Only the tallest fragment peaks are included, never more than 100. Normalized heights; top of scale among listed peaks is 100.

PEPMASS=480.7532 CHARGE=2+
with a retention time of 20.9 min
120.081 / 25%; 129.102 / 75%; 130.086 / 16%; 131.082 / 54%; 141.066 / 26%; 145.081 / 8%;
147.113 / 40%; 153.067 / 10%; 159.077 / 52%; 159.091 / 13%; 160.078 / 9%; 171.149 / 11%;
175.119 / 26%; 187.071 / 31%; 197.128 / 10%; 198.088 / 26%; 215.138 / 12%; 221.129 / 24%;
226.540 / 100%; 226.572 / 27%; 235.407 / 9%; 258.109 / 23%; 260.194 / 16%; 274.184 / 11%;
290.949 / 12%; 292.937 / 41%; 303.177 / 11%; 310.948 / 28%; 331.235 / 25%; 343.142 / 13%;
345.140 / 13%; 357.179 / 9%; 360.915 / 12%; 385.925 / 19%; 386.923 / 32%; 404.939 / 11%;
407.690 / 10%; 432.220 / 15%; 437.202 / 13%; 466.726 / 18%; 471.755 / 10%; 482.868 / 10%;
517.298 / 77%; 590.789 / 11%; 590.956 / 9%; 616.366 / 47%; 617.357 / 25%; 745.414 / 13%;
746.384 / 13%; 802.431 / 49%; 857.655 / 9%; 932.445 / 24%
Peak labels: y1-H2O at 129.102, y1-NH3 at 130.086, a2 at 131.082, b2-H2O at 141.066, y1 at 147.113, b2 at 159.077, b2 isotope at 160.078, b3-H2O at 198.088, internal GEA at 258.109, y2 at 260.194, y3 at 331.235, b4 at 345.140, internal VGEA at 357.179, parent-H2O^2 at 471.755, y5 at 517.298, y6 at 616.366, y7 at 745.414, y8 at 802.431
Suggested sequence: GTGEVGEALK
ID confidence: almost certain
Also possible: none
Chemical formula: C40H69N11O16; Backbone bonds with an ion: 7 of 9; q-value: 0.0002; From protein: SAM-dependent methyltransferase Erg6/SMT-type domain-containing protein (FOMPIDRAFT_1023699, S8FQH6); Measured neutral mass: 959.492 Da; Residues whose order the peaks leave open: G1-T2, G6-E7

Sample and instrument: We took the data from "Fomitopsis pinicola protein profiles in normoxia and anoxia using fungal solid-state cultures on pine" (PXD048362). Biological source: Fomitopsis pinicola. The digesting enzyme was trypsin. Instrument: Orbitrap Exploris 480.